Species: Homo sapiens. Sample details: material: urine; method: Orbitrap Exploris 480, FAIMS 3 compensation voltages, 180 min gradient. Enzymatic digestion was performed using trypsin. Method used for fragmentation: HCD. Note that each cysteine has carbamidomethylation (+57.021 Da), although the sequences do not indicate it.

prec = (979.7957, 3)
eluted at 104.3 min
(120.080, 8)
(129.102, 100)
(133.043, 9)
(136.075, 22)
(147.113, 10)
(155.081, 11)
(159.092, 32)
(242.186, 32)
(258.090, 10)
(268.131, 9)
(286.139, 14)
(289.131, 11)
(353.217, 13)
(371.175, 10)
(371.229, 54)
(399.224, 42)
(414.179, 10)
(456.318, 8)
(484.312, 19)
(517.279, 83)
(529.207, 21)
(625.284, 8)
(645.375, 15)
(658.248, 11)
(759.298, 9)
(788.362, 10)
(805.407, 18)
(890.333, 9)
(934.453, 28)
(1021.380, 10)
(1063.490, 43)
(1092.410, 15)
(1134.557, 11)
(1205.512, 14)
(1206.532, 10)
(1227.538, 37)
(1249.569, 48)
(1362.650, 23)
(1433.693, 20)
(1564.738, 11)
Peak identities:
- y_1 +K, 147.11
- y_4 +PCL, 517.28
- y_5 +K, 645.38
- y_6 +C, 805.41
- y_7 +E, 934.45
- y_8 +E, 1063.49
- y_9 +W, 1249.57
- y_9^2+, 625.28
- y_10 +L, 1362.65
- y_11 +A, 1433.69
- y_12 +M, 1564.74
- y_20^2+, 1227.54
- b_2 +LK, 242.19
- b_3 +E, 371.23
- b_4 +L, 484.31
- b_14^2+, 788.36
- y_1-H2O, 129.10
- b_3-H2O, 353.22
- a_4, 456.32
- internal PG, 155.08
- internal PC, 258.09
- internal CK, 289.13
- internal PCL, 371.18
- internal PGVC, 414.18
- internal PGVCN(+0.98), 529.21
- internal PGVCN(+0.98)E, 658.25
- imm. C(cam), 133.04
- imm. W, 159.09
Best hit: LKELPGVCN(+0.98)ETMMALWEECKPCLK (0.90)
Chemical formula: C126H205N31O39S5; Theoretical neutral mass: 2936.3615 Da; Share of listed intensity explained: 80%; Cleavages seen: 13 of 23; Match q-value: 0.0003; From protein: Clusterin (CLU, P10909); Residues: 95-118; Measured neutral mass: 2936.365 Da; Stretches of unproven order: L1-K2, P5-M12, P21-L23